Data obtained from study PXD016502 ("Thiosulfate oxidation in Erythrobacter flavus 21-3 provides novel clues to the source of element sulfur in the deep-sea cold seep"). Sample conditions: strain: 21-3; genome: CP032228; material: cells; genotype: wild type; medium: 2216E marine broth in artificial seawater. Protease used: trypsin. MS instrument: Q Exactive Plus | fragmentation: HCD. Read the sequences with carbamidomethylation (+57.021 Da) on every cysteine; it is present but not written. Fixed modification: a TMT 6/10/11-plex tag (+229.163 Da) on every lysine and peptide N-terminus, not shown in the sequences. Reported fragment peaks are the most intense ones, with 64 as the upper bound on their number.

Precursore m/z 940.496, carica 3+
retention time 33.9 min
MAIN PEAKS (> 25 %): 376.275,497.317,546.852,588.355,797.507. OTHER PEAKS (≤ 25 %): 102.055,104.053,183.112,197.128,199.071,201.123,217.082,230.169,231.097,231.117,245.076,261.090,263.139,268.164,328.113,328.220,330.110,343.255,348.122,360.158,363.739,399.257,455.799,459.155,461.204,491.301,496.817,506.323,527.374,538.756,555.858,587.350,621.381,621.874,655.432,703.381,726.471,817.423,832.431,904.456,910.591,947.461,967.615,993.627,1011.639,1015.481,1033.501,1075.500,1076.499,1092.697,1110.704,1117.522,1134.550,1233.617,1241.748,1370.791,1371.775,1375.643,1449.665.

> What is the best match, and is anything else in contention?
LLAQAALTVMESEVTESNDPDK, secure, 99%

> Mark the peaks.
imm E 102.055; imm M 104.053; int. TV-H2O 183.112; int. ES-H2O 199.071; int. TV 201.123; int. ES 217.082; intact tag 230.169; int. TE 231.097; int. VM 231.117; int. ME 261.090; int. DPD 328.113; int. MES-H2O 330.110; b1+ 343.255; int. MES 348.122; int. VME 360.158; y1+ 376.275; int. TVME 461.204; y2+ 491.301; b3+ 527.374; y3+ 588.355; b4+ 655.432; y4+ 703.381; b5+ 726.471; b6+ 797.507; y5+ 817.423; y6+ 904.456; b7+ 910.591; b8-H2O+ 993.627; b8+ 1011.639; y7-H2O+ 1015.481; y7+ 1033.501; b9-H2O+ 1092.697; b9+ 1110.704; y8-NH3+ 1117.522; y8+ 1134.550; y9+ 1233.617; b10+ 1241.748; b11+ 1370.791

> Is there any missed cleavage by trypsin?
Zero.